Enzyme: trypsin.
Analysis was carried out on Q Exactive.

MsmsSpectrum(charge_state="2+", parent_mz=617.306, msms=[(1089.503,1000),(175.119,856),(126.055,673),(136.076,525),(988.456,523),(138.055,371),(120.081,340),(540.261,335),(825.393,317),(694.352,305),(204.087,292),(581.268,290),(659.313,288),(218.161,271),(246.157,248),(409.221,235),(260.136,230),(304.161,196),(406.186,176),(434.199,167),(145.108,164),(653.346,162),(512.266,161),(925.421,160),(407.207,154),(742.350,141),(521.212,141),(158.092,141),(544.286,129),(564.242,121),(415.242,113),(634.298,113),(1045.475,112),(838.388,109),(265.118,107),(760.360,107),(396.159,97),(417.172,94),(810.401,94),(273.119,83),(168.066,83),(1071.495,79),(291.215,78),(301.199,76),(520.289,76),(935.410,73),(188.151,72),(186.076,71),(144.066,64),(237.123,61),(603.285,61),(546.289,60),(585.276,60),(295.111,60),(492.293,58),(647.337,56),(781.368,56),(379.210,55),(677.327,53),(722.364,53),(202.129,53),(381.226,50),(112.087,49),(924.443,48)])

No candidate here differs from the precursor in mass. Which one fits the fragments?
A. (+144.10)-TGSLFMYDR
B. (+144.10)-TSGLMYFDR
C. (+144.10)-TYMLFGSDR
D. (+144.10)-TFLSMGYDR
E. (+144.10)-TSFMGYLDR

Final answer: C, (+144.10)-TYMLFGSDR. The counts of b and y ions that match are 3 for A, 3 for B, 10 for C, 3 for D and 3 for E.

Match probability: 99%
Peaks accounted for: 112.087 immonium R-NH3, 120.081 immonium F, 136.076 immonium Y, 145.108 intact tag, 158.092 y1-NH3, 175.119 y1, 218.161 a1, 246.157 b1, 273.119 y2-NH3, 295.111 internal YM, 381.226 a2, 409.221 b2, 417.172 y4-NH3, 434.199 y4, 512.266 a3, 540.261 b3, 564.242 y5-NH3, 581.268 y5, 653.346 b4, 677.327 y6-NH3, 694.352 y6, 825.393 y7, 988.456 y8